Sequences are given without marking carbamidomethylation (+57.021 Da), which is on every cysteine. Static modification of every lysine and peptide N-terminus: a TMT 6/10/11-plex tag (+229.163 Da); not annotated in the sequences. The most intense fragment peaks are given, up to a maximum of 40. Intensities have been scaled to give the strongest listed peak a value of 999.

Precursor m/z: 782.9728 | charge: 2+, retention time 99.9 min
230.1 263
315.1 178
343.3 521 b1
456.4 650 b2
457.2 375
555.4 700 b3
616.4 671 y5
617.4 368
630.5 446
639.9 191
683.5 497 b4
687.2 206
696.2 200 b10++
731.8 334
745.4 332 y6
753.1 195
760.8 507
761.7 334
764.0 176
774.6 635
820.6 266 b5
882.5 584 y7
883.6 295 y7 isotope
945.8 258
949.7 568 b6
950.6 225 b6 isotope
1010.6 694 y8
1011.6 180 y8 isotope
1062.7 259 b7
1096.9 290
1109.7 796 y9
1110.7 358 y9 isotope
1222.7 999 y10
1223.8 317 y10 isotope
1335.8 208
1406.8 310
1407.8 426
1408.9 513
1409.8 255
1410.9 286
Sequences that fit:
#1 LLVQHEINTLR | 0.99
Modified residues: only the fixed ones; Molecular formula: C67[13C]4H122N19[15N]O19; Calculated mass: 1563.9300 Da; Explained intensity: 57%; Bond coverage: 8 of 10; Neutral mass: 1563.931 Da

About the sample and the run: The sample is from Homo sapiens. The peptides come from proteins digested with trypsin. Instrument and fragmentation method: Orbitrap Fusion, CID. Fragment masses are of low resolution, good to about 0.5 m/z.